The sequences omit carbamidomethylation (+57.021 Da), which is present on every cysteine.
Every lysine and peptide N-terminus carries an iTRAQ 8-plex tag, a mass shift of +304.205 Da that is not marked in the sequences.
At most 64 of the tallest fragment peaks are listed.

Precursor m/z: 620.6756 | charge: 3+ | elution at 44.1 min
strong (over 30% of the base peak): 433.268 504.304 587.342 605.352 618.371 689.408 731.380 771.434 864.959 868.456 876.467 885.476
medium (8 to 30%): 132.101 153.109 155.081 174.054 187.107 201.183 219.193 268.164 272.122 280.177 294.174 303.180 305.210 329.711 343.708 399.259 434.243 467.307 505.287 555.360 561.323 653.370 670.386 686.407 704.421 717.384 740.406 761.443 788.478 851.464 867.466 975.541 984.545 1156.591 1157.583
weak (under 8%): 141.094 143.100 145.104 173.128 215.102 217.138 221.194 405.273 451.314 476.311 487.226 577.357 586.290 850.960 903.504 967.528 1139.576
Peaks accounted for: 132.101 (y1), 399.259 (y4), 555.360 (y5), 670.386 (y6), 771.434 (y7), 885.476 (y8), 984.545 (y9), 1156.591 (y11), 433.268 (b1), 504.304 (b2), 605.352 (b3), 704.421 (b4), 761.443 (b5), 876.467 (b6), 975.541 (b7), 731.380 (b11++), 864.959 (b14++), 867.466 (y8-H2O), 868.456 (y8-NH3), 587.342 (b3-H2O), 686.407 (b4-H2O), 405.273 (a1), 476.311 (a2), 577.357 (a3), 155.081 (int(PG)), 187.107 (int(DV-CO)), 215.102 (int(DV)), 268.164 (int(PGL)), 272.122 (int(VGD)), 487.226 (int(NTDR)), 305.210 (intact tag), 1157.583 (y11 isotope)
ID: QATVGDVNTDRPGLL - 0.99
Molecular formula: C72[13C]7H134N23[15N]O27; Theoretical neutral mass: 1859.0055 Da; Share of listed intensity explained: 68%; Residues the ladder does not order: P12-L14

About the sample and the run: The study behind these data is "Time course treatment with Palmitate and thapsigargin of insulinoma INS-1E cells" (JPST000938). organism=Rattus rattus. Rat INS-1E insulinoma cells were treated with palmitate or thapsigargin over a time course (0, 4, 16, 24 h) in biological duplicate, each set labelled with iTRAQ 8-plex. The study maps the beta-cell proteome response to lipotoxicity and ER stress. The sample: material: INS-1E insulinoma cells; strain: INS-1E. The sample was digested using trypsin. Tandem mass spectra were obtained on LTQ Orbitrap Velos by means of HCD fragmentation.